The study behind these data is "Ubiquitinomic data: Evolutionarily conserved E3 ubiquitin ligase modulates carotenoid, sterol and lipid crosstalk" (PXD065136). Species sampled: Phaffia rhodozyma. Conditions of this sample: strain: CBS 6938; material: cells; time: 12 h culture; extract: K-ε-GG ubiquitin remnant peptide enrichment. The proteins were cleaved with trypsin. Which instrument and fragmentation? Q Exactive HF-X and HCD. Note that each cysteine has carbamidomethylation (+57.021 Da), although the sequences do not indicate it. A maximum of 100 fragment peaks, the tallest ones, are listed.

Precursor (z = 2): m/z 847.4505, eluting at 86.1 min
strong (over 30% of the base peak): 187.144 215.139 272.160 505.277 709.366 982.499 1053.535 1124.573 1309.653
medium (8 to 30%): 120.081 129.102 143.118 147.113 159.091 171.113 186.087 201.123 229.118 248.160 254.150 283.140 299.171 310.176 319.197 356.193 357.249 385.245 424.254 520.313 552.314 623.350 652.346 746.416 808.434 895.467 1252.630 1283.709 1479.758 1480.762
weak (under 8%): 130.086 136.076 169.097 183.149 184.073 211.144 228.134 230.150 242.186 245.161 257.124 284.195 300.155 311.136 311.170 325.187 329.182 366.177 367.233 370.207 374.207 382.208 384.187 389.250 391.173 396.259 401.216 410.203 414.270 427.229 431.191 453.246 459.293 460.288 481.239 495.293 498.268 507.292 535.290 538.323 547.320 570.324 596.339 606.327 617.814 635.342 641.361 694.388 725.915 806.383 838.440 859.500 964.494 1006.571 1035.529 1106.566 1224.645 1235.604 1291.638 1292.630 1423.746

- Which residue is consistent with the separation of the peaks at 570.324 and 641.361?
  They sit 71.037 apart, and that matches alanine (A) (residue mass 71.037).

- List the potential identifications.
    TLGLGQAASSVGFWATK (prob. 0.99)

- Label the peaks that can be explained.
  [(120.081, "imm(F)"), (129.102, "y1-H2O"), (130.086, "y1-NH3"), (143.118, "LG-CO internal"), (147.113, "y1"), (159.091, "imm(W)"), (171.113, "LG internal"), (186.087, "GQ internal"), (187.144, "a2"), (215.139, "b2"), (228.134, "GLG internal"), (230.150, "y2-H2O"), (248.160, "y2"), (254.150, "b3-H2O"), (257.124, "GQA internal"), (272.160, "b3"), (284.195, "LGL internal"), (299.171, "LGQ internal"), (319.197, "y3"), (356.193, "GLGQ internal"), (357.249, "a4"), (367.233, "b4-H2O"), (370.207, "LGQA internal"), (385.245, "b4"), (391.173, "GFW internal"), (424.254, "b5-H2O"), (505.277, "y4"), (552.314, "b6-H2O"), (570.324, "b6"), (617.814, "y12-H2O²⁺"), (623.350, "b7-H2O"), (641.361, "b7"), (652.346, "y5"), (694.388, "b8-H2O"), (709.366, "y6"), (808.434, "y7"), (838.440, "p-H2O²⁺"), (895.467, "y8"), (964.494, "y9-H2O"), (982.499, "y9"), (1035.529, "y10-H2O"), (1053.535, "y10"), (1106.566, "y11-H2O"), (1124.573, "y11"), (1235.604, "y12-NH3"), (1252.630, "y12"), (1291.638, "y13-H2O"), (1292.630, "y13-NH3"), (1309.653, "y13"), (1479.758, "y15"), (1480.762, "y15 isotope")]